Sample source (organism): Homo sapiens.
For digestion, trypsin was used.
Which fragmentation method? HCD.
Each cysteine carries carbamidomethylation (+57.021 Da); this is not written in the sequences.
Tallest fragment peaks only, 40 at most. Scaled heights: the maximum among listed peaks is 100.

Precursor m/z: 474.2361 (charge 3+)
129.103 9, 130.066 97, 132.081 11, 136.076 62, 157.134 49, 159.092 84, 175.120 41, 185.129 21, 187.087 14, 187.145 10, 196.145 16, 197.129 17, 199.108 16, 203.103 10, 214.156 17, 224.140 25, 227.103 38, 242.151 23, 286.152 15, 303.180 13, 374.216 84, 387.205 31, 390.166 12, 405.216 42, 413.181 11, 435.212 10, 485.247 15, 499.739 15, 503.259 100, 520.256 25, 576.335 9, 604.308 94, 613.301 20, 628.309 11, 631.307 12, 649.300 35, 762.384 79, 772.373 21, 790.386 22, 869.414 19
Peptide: QLYPEWTEAQR, 0.99
Molecular formula: C64H93N17O20
Intensity explained: 65%
Bond coverage: 8 of 10
Residues the ladder does not order: Q1-L2, P4-E5
Explained peaks: 136.08 is Y immonium; 159.09 is W immonium; 175.12 is y1; 199.11 is int(PE-CO); 214.16 is a2; 224.14 is b2-H2O; 227.10 is int(PE); 242.15 is b2; 286.15 is y2-NH3; 303.18 is y2; 374.22 is y3; 387.21 is b3-H2O; 390.17 is int(YPE); 405.22 is b3; 413.18 is int(PEW); 485.25 is y4-H2O; 499.74 is y8-H2O²⁺; 503.26 is y4; 604.31 is y5; 613.30 is b5-H2O; 631.31 is b5; 772.37 is y6-H2O; 790.39 is y6